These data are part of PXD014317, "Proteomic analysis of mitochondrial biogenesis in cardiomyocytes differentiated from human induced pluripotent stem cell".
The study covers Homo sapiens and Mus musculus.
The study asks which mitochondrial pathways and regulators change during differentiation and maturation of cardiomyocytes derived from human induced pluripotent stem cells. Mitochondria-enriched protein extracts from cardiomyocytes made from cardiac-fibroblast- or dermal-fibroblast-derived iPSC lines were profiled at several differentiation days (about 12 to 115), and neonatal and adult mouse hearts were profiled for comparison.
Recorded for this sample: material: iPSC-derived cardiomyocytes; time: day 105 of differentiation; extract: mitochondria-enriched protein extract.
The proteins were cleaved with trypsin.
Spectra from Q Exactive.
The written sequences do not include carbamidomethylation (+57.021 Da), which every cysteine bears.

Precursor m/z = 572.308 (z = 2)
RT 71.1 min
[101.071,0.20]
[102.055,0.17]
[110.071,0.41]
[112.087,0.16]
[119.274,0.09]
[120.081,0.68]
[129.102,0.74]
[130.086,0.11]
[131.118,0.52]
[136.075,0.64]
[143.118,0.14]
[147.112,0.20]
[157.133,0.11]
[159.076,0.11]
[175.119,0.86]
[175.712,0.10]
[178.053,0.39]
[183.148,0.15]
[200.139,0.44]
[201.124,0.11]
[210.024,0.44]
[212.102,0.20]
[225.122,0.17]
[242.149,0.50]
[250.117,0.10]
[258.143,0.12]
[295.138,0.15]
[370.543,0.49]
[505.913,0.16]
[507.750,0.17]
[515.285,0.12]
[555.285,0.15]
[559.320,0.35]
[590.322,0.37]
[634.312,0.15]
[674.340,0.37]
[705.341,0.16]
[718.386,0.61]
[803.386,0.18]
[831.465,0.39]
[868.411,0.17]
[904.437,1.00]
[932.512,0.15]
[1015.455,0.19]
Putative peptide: NPTLQSQLSR
Conf.: firm
Modified residues: none; Elemental formula: C47H82N16O17; Monoisotopic mass: 1142.6044 Da; Share of listed intensity explained: 24%; Cleavages seen: 6 of 9; Organism: Homo sapiens; Measured neutral mass: 1142.601 Da; Order not shown by the fragments: S6-S9
Annotated peaks:
[101.071,0.20] imm(Q)
[102.055,0.17] ?
[110.071,0.41] ?
[112.087,0.16] imm(R-NH3)
[119.274,0.09] ?
[120.081,0.68] ?
[129.102,0.74] ?
[130.086,0.11] ?
[131.118,0.52] ?
[136.075,0.64] ?
[143.118,0.14] ?
[147.112,0.20] ?
[157.133,0.11] ?
[159.076,0.11] ?
[175.119,0.86] y1
[175.712,0.10] ?
[178.053,0.39] ?
[183.148,0.15] ?
[200.139,0.44] ?
[201.124,0.11] ?
[210.024,0.44] ?
[212.102,0.20] b2
[225.122,0.17] ?
[242.149,0.50] ?
[250.117,0.10] ?
[258.143,0.12] ?
[295.138,0.15] b3-H2O
[370.543,0.49] ?
[505.913,0.16] ?
[507.750,0.17] ?
[515.285,0.12] y9++
[555.285,0.15] ?
[559.320,0.35] ?
[590.322,0.37] y5
[634.312,0.15] ?
[674.340,0.37] ?
[705.341,0.16] ?
[718.386,0.61] y6
[803.386,0.18] ?
[831.465,0.39] y7
[868.411,0.17] ?
[904.437,1.00] ?
[932.512,0.15] y8
[1015.455,0.19] ?